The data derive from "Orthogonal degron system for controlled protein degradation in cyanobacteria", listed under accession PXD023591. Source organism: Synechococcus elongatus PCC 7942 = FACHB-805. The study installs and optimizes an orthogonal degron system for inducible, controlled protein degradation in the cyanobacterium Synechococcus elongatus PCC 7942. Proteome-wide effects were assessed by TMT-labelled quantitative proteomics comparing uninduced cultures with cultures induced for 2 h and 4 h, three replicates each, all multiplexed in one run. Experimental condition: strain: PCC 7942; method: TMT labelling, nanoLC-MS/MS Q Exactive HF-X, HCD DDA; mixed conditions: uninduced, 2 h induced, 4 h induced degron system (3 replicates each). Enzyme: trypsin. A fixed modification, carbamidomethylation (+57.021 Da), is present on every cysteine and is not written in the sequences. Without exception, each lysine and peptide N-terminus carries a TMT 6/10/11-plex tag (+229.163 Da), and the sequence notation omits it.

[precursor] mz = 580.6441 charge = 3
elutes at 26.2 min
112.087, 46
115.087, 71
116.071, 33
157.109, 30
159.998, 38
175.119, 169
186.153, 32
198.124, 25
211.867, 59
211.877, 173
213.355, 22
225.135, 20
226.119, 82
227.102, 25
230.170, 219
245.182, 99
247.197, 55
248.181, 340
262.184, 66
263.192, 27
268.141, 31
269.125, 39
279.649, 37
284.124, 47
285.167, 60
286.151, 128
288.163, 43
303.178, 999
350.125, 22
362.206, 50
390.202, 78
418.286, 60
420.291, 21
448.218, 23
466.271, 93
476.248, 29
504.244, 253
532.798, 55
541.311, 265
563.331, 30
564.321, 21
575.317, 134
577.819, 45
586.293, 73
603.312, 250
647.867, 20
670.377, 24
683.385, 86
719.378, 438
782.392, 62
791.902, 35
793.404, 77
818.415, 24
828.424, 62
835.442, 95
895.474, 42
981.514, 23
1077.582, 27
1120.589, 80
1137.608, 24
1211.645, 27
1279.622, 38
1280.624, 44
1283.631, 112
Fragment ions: y1 +R 175.119, y2 +Q 303.178, y5 +PAD 586.293, y10 1137.608, b1 +C 390.202, b2 +N 504.244, b3 +V 603.312, b5 +PQ 828.424, b8^2 +LGR 577.819, b11^2 +PAD 719.378, y1-H2O 157.109, y2-H2O 285.167, y2-NH3 286.151, y7-NH3 782.392, y8-NH3 895.474, y10-NH3 1120.589, a1 362.206, a2 476.248, a3 575.317, internal-PQ-CO 198.124, internal-PQ 226.119, internal-PAD 284.124, Imm-R-NH3 112.087, cleaved tag 230.170
Peptide matches:
#1 CNVPQLGRPADQR (0.99)
Mods: only the fixed ones
Molecular formula: C69[13C]4H123N24[15N]O22S
Share of listed intensity explained: 58%
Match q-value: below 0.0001
Taxon: Synechococcus elongatus
Measured neutral mass: 1738.910 Da
Order taken from the database: P4-Q5, L6-R8, P9-D11